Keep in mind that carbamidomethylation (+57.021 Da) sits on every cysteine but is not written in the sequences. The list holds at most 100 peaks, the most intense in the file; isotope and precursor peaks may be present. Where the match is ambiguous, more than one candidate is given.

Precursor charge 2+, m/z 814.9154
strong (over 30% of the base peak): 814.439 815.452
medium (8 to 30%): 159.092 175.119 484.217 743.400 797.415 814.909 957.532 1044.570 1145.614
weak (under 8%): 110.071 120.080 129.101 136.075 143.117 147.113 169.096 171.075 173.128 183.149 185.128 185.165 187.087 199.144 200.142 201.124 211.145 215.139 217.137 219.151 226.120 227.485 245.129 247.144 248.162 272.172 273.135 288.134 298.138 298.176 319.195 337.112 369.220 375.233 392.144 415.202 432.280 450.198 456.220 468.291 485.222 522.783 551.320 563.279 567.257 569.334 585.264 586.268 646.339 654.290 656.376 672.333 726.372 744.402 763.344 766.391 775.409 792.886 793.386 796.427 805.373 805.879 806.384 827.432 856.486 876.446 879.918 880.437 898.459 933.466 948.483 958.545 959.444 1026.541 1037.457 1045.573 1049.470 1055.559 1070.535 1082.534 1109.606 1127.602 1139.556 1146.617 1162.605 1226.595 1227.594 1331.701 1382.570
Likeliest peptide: [-17.0265]-QSVWTSTISSHLATK
Conf.: near certain
Modified residues: cyclisation to pyroglutamate on the N-terminus
Elemental formula: C72H113N19O24
Monoisotopic mass: 1627.8206 Da
Matched intensity: 40%
Cleavages seen: 12 of 14
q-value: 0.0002
Source protein: Dihydropteridine reductase (QDPR, Q3T0Z7)
Position in protein: 108-122
Protein's organism: Bos taurus
Precursor neutral mass: 1627.816 Da
Residues whose order the peaks leave open: Q1-V3
Labelled peaks: y1+ 147.11, y2+ 248.16, y3+ 319.20, y4+ 432.28, y5+ 569.33, y6+ 656.38, y7+ 743.40, y8+ 856.49, y9+ 957.53, y10+ 1044.57, y10++ 522.78, y11+ 1145.61, y12+ 1331.70, b3+ 298.14, b4+ 484.22, b5+ 585.26, y1-H2O+ 129.10, y5-H2O+ 551.32, y7-NH3+ 726.37, y10-H2O+ 1026.54, y11-H2O+ 1127.60, b5-H2O+ 567.26, b6-H2O+ 654.29, a2+ 171.08, a4+ 456.22, precursor++ 814.91, int(IS-CO) 173.13, int(LA) 185.13, int(IS) 201.12, int(TI) 215.14, int(WT) 288.13, imm(H) 110.07, imm(W) 159.09, b4+ M+1 485.22, b5+ M+1 586.27, y7+ M+1 744.40, y10+ M+1 1045.57, y11+ M+1 1146.62

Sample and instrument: Derived from Bos taurus. Conditions of this sample: strain: Holstein; material: rumen epithelium. The digestion used trypsin. Recorded with HCD fragmentation (instrument: Q Exactive HF).